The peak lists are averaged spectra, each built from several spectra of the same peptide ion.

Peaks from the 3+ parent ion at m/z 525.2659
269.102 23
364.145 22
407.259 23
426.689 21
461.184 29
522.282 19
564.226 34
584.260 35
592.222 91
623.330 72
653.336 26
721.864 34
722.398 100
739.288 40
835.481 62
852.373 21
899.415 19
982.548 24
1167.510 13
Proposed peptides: {"MHAN[Deamidated]HFLVTDFLK": "confident"}
Chemical formula: C73H108N18O19S
Calculated monoisotopic mass: 1572.7759 Da
Cleavages seen: 8 of 12
Order not fixed by the main ion series: A3-H5, F11-K13
Annotation: 407.259 [y3], 522.282 [y4], 623.330 [y5], 722.398 [y6], 835.481 [y7], 982.548 [y8], 653.336 [y11^2], 721.864 [y12^2], 269.102 [b2], 592.222 [b5], 739.288 [b6], 852.373 [b7], 426.689 [b7^2], 1167.510 [b10], 584.260 [b10^2], 564.226 [a5], 364.145 [internal TDF], 461.184 [internal HAN[Deamidated]H]

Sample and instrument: The sample derives from Zea mays. These are CID spectra.